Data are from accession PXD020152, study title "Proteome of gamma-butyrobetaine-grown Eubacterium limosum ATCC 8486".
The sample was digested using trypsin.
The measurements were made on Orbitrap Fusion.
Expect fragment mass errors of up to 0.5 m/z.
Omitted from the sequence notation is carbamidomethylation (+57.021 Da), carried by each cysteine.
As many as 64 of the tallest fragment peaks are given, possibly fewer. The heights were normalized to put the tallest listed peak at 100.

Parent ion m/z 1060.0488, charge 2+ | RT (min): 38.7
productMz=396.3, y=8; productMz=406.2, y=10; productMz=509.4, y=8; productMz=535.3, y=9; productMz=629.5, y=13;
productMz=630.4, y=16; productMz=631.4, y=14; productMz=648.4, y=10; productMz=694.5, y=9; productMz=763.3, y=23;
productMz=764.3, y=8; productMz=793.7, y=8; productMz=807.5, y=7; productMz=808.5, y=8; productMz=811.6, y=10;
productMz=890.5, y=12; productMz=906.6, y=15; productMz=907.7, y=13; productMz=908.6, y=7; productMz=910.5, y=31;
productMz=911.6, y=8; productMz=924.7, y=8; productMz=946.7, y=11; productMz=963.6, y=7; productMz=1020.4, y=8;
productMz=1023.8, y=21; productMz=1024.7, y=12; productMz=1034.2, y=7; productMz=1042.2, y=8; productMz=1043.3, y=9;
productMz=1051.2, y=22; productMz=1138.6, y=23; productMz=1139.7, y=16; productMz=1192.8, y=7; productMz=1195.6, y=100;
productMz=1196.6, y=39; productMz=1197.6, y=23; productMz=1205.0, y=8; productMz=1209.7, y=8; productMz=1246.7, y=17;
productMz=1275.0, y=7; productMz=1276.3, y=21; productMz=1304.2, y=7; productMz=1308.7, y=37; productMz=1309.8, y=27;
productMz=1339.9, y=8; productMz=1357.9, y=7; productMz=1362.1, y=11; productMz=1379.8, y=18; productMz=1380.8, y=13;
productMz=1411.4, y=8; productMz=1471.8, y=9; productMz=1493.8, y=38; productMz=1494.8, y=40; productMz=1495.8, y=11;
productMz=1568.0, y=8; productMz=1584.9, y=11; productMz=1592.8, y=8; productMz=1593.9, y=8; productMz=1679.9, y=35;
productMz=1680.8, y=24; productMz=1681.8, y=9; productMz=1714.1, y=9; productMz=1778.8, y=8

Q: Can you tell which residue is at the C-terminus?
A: Lysine [K].

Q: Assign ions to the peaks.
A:
mz,ion
406.2,y4
509.4,b6-H2O
535.3,y5
630.4,y6-H2O
648.4,y6
763.3,y7
764.3,y7 isotope
793.7,b9-H2O
811.6,b9
906.6,b10-H2O
910.5,y8
911.6,y8 isotope
924.7,b10
946.7,y18²⁺
963.6,b11-H2O
1051.2,prec-H2O²⁺
1138.6,y10
1139.7,y10 isotope
1192.8,b13-NH3
1195.6,y11
1196.6,y11 isotope
1209.7,b13
1308.7,y12
1309.8,y12 isotope
1379.8,y13
1380.8,y13 isotope
1471.8,b15
1493.8,y14
1494.8,y14 isotope
1568.0,b16-NH3
1584.9,b16
1592.8,y15
1593.9,y15 isotope
1679.9,y16
1680.8,y16 isotope
1714.1,b17
1778.8,y17

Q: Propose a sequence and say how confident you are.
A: VGAIVSVNALGDIFDIESGDK (confidence 99%)

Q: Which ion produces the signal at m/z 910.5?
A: The signal at m/z 910.5 corresponds to y8, namely the last 8 residues (FDIESGDK), charge 1+.

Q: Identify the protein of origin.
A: Peptidase (B2M23_07355, A0AAC9W2Y4), residues 177 to 197; the same sequence is also encoded elsewhere (other genes: 1).

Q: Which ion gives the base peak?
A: Ion: y11. m/z: 1195.6. Corresponds to the last 11 residues (GDIFDIESGDK), charge 1+.